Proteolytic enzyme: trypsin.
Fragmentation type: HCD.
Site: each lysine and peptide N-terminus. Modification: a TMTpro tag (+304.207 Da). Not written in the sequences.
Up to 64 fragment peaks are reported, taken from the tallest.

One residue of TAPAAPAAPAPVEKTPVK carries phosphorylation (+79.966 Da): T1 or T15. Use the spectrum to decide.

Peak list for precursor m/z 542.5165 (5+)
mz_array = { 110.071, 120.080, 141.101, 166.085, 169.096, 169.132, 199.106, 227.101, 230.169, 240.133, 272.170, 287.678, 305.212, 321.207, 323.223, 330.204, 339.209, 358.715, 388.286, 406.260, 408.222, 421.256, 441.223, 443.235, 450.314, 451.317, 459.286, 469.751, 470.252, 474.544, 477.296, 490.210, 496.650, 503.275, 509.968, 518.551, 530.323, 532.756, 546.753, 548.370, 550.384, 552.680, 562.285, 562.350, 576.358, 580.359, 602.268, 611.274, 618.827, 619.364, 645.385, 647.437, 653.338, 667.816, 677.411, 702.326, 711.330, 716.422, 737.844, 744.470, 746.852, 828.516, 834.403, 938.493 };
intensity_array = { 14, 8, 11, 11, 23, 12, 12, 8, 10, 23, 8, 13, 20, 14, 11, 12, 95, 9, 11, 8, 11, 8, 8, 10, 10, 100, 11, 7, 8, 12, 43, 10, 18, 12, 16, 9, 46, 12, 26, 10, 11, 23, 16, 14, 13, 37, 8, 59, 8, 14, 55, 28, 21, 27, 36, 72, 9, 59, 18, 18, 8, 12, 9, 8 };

The assignment to T15 agrees with b2 at 477.296, b4 at 645.385 and b5 at 716.422, while the assignment to T1 does not. The residue carrying it is T15: TAPAAPAAPAPVEKT[Phospho]PVK.

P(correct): 0.99
Assigned peaks:
int APA 240.133
whole tag 305.212
b1 406.260
int PAAPA 408.222
y1 451.317
b2-H2O 459.286
b2 477.296
y2 550.384
b4 645.385
y3 647.437
b5 716.422
y8-H3PO4 2+ 744.470
y10-H3PO4 2+ 828.516